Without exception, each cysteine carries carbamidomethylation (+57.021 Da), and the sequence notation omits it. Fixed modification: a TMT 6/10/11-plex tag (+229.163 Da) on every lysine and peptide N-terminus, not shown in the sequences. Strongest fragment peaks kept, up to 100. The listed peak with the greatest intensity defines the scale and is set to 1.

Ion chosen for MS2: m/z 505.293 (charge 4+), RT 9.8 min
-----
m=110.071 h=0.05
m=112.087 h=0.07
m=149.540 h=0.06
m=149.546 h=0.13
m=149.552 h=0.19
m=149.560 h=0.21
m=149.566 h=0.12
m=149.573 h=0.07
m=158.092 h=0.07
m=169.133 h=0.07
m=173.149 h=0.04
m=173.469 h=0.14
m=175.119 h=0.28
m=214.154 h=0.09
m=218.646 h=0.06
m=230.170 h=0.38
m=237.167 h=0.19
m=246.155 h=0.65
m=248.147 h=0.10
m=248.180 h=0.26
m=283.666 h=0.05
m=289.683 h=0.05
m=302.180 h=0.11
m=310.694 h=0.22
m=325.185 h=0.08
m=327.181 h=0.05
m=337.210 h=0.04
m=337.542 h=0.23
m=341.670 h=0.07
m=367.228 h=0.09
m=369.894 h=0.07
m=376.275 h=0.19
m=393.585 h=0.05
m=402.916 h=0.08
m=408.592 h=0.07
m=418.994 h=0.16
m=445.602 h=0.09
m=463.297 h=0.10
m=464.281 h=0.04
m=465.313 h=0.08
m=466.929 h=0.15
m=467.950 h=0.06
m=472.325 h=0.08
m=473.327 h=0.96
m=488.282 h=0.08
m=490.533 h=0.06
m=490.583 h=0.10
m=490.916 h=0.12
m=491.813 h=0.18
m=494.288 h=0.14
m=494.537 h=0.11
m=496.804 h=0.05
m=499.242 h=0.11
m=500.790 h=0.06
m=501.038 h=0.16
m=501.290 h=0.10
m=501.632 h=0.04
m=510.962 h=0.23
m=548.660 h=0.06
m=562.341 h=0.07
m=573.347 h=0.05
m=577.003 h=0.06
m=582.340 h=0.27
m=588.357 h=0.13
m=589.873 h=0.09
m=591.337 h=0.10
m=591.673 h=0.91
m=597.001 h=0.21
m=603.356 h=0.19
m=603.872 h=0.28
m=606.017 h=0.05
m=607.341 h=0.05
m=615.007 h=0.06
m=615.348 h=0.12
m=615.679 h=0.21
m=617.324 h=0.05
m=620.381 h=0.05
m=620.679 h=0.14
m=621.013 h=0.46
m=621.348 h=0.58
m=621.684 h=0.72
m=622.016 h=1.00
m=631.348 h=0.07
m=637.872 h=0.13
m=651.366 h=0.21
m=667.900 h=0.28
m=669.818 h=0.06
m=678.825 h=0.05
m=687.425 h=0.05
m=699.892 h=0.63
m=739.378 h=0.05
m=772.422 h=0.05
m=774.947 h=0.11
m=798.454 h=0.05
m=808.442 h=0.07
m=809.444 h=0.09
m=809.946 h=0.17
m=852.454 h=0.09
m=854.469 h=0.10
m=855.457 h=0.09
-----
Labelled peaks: y1 +R at 175.119, y2 +A at 246.155, y4 +LE at 488.282, y5 +E at 617.324, y9²⁺ at 651.366, y10²⁺ +P at 699.892, y10³⁺ at 466.929, b2 +PH at 464.281, b3 +R at 620.381, b3²⁺ at 310.694, b8³⁺ at 467.950, b9³⁺ +E at 510.962, b10³⁺ +L at 548.660, b11³⁺ +E at 591.673, b12³⁺ +A at 615.348, y1-NH3 at 158.092, b3-NH3 at 603.356, b3-NH3²⁺ at 302.180, precursor-H2O⁴⁺ at 500.790, precursor-NH3⁴⁺ at 501.038, int(TKE) at 588.357, immonium H at 110.071, immonium R-NH3 at 112.087, intact tag at 230.170, precursor-NH3⁴⁺ 13C at 501.290, b12³⁺ 13C at 615.679
Likeliest peptide: PHRPPTKEELEAR
Certainty: high
PTMs: only the fixed ones
Matched intensity: 33%
Species: Chaetomium thermophilum
Precursor neutral mass: 2017.143 Da
Order taken from the database: P1-H2, P5-E8

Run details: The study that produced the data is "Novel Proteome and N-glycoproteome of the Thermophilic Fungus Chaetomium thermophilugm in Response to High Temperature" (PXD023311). In terms of species, the sample is from Thermochaetoides thermophila. Sample conditions: strain: CGMCC 3.17990; material: mycelium; medium: CCM medium; time: 3 days growth; temperature: 30, 50 and 55 °C mixed in one TMT set; fraction: 3. The protease here was trypsin. Spectra from Q Exactive Plus, fragmentation method HCD.